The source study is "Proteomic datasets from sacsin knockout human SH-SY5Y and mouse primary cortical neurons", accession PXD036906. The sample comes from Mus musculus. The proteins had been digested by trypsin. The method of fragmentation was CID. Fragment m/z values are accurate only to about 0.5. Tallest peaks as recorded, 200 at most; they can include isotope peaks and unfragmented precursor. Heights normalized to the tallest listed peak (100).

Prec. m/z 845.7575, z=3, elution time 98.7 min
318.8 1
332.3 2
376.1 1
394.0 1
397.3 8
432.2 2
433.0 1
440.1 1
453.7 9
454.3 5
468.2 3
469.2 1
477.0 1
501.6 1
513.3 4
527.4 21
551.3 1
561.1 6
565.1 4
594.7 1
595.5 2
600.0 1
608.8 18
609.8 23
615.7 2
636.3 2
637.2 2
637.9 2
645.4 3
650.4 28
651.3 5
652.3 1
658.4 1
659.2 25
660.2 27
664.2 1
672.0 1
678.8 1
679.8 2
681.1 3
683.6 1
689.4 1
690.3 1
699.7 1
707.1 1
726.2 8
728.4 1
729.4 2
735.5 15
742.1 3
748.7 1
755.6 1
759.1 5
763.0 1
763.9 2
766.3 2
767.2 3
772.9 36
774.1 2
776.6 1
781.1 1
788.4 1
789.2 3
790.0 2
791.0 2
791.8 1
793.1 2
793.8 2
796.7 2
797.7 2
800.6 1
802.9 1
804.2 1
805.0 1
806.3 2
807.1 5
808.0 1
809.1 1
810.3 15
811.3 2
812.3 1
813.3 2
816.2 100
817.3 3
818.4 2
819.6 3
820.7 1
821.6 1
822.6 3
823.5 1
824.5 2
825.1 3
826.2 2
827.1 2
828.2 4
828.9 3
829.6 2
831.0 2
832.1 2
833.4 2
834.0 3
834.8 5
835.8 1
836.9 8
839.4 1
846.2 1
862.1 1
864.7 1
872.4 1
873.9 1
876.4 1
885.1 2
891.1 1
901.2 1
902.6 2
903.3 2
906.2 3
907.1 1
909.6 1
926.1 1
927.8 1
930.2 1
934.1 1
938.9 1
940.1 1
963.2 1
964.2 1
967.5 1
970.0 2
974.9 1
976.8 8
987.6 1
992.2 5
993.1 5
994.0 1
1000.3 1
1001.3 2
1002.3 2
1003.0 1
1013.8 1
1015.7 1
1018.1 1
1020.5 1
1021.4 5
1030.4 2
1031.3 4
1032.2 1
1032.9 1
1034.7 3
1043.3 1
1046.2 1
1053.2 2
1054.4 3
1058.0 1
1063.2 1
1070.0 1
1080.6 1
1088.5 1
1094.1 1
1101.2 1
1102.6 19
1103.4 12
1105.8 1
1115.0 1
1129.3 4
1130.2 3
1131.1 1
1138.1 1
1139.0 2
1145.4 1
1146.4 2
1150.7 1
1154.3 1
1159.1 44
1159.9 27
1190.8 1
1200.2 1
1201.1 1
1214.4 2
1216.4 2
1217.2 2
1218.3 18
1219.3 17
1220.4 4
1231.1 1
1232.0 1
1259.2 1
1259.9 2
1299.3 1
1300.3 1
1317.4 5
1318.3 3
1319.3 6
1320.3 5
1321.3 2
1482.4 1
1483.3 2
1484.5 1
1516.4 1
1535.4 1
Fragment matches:
992.2 → y8
561.1 → y9++
1218.3 → y10
1319.3 → y11
660.2 → y11++
468.2 → b2
565.1 → b3
793.1 → b5
397.3 → b5++
906.2 → b6
453.7 → b6++
527.4 → b7++
1216.4 → b8
608.8 → b8++
1317.4 → b9
659.2 → b9++
1159.1 → b17++
816.2 → b18+++
976.8 → y16-H2O++
650.4 → b9-H2O++
609.8 → y10++ or y5
735.5 → b16+++ or y18+++
1102.6 → b16++ or y18++
469.2 → b2 isotope
907.1 → b6 isotope
1318.3 → b9 isotope
1320.3 → y11 isotope
Peptide call: (tmt)-THPVEIFYTPEPERDYLEA
P(correct): 99%
Modified residues: a TMT 6/10/11-plex tag on the N-terminus
Mass error: -1.0 ppm
Bonds covered: 11 of 18
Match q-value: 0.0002
Protein: ATP-dependent RNA helicase DHX15 (Dhx15, O35286)
Location: 316-334
Protein's organism: Mus musculus
Precursor neutral mass: 2534.251 Da
Termini: one end was not made by the enzyme